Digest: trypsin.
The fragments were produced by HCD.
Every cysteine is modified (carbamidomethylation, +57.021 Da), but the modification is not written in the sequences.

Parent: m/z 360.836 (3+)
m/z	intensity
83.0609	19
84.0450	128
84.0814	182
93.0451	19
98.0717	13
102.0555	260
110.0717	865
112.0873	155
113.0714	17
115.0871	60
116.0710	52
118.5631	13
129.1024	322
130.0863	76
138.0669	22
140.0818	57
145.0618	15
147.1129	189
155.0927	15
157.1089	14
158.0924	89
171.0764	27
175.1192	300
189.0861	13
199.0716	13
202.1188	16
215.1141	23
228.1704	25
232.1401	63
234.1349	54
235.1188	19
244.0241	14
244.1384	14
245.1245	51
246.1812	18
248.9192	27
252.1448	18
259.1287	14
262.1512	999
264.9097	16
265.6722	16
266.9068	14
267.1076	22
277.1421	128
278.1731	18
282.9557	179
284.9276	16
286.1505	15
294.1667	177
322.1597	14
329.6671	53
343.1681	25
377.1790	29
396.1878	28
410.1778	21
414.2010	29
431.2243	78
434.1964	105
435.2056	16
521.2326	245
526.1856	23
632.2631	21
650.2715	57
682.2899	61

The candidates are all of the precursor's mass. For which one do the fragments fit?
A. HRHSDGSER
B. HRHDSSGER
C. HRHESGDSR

Answer: C

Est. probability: 99%
Assigned peaks: 262.1512 [y2] | 110.0717 [immonium H] | 175.1192 [y1] | 102.0555 [immonium E] | 521.2326 [y5] | 294.1667 [b2] | 112.0873 [immonium R-NH3] | 84.0450 [immonium E-H2O] | 277.1421 [b2-NH3] | 434.1964 [y4] | 158.0924 [y1-NH3] | 431.2243 [b3] | 650.2715 [y6] | 245.1245 [y2-NH3] | 414.2010 [b3-NH3] | 377.1790 [y3] | 267.1076 [HE internal] | 632.2631 [y6-H2O] | 410.1778 [b7 2+] | 145.0618 [SG internal] | 157.1089 [y1-H2O] | 244.1384 [y2-H2O]